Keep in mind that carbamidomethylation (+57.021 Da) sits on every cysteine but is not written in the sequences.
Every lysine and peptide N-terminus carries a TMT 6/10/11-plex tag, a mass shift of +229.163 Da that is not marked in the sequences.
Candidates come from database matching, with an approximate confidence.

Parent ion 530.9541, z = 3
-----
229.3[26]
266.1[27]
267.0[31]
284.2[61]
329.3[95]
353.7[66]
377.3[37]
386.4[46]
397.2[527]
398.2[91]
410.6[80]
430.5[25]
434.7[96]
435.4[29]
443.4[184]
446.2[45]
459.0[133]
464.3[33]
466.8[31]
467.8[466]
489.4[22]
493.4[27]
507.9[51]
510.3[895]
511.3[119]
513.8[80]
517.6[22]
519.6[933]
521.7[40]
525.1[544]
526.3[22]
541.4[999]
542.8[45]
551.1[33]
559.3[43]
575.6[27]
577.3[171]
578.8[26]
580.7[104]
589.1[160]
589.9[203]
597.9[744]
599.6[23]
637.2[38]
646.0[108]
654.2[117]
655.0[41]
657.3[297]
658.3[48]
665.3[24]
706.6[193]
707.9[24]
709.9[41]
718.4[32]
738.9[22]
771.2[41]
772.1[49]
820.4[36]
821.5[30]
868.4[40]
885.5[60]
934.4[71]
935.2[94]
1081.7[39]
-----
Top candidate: FSLENNFLLQH [0.99]
Chemical formula: C71[13C]4H112N17[15N]O20
Calculated mass: 1589.8405 Da
Precursor mass error: -0.0 ppm
Intensity explained: 66%
Protein match: Signal transducer and activator of transcription 1-alpha/beta (STAT1, P42224)
Position in protein: 71-81
Protein's organism: Homo sapiens
Order taken from the database: F1-S2
Fragment matches: 541.4 b7²⁺, 510.3 y4, 597.9 b8²⁺, 525.1 p-H2O³⁺, 397.2 y3, 467.8 b6²⁺, 657.3 y5, 443.4 y7²⁺, 577.3 b3, 511.3 y4+i, 654.2 b9²⁺, 329.3 y5²⁺, 398.2 y3+i, 934.4 b6, 284.2 y2, 885.5 y7, 507.9 y8²⁺, 658.3 y5+i, 386.4 y6²⁺, 559.3 b3-H2O, 868.4 y7-NH3, 1081.7 b7, 820.4 b5, 464.3 b2, 718.4 b10²⁺, 266.1 y2-H2O

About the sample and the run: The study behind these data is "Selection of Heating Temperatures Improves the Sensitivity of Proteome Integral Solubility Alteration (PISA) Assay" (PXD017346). The sample comes from Homo sapiens. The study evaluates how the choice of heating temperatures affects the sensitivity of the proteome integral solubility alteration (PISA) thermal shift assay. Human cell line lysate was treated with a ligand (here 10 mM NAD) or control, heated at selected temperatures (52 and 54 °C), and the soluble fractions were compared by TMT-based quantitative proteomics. Experimental condition: material: cell line lysate. The proteins had been digested by trypsin. Instrument: Orbitrap Fusion, CID. Fragment m/z values are accurate only to about 0.5.